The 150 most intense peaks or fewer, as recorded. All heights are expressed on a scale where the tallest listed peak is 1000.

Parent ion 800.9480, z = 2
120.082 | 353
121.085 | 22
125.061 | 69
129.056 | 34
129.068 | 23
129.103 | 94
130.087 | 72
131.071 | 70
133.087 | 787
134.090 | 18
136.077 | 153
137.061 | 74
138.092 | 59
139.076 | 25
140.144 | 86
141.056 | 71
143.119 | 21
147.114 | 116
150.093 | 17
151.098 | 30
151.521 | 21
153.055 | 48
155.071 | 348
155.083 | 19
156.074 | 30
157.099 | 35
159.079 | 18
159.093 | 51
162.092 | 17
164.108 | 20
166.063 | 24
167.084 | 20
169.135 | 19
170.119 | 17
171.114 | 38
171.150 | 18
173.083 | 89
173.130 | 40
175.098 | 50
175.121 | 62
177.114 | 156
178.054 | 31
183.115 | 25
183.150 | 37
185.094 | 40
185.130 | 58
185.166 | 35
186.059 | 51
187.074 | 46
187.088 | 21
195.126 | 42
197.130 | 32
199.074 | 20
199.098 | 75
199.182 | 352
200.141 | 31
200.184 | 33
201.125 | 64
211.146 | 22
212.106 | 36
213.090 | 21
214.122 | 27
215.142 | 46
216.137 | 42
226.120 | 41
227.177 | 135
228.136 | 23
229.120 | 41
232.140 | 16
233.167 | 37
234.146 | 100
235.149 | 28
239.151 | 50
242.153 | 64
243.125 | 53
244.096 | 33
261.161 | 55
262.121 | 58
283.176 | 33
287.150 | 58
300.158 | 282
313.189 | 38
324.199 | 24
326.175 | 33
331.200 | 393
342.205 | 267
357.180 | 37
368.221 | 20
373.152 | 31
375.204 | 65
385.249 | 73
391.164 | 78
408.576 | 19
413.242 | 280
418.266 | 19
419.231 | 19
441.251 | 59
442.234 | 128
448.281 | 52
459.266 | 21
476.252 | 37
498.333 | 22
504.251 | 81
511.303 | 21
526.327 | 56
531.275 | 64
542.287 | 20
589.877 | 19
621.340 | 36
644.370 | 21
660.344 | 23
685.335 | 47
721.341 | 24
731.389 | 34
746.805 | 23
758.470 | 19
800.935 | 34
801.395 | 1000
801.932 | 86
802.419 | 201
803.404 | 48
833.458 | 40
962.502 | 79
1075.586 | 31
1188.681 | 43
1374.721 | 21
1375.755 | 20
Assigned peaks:
331.200  y3
120.082  Imm-F
199.182  a2
300.158  internal-IDA
413.242  b4
342.205  b3
227.177  b2
442.234  y4-NH3
147.114  y1
234.146  y2
129.103  y1-H2O
504.251  internal-IENF
962.502  y8
391.164  internal-ENF
385.249  a4
130.087  y1-NH3
375.204  internal-NFL
441.251  y4-H2O
526.327  b5
1188.681  y10
216.137  y2-H2O
833.458  y7
313.189  y3-H2O
357.180  internal-IEN
200.184  a2+i
373.152  internal-ENF-H2O
1075.586  y9
235.149  y2+i
121.085  Imm-F+i
498.333  a5
Best hit: LIDALIENFLQPSK
Reliability: 0.99
PTMs: none; Calculated mass: 1599.8872 Da; Precursor error: -3.6 ppm; Cleavages seen: 9 of 13; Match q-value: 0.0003; From protein: Glucose 1,6-bisphosphate synthase (PGM2L1, Q6PCE3); Residues: 601-614; Species: Homo sapiens; Order taken from the database: N8-Q11

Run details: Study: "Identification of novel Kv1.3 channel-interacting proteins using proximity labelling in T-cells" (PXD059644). Species: Homo sapiens. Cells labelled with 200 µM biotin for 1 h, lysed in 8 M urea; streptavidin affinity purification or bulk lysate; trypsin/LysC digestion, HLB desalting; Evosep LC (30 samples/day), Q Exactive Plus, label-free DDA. Conditions of this sample: strain: Jurkat clone E6-1; material: cells; medium: RPMI-1640 with 10% FBS. Digestion enzyme: trypsin. Processing: isotope clusters collapsed and converted to charge 1; other peaks left as measured.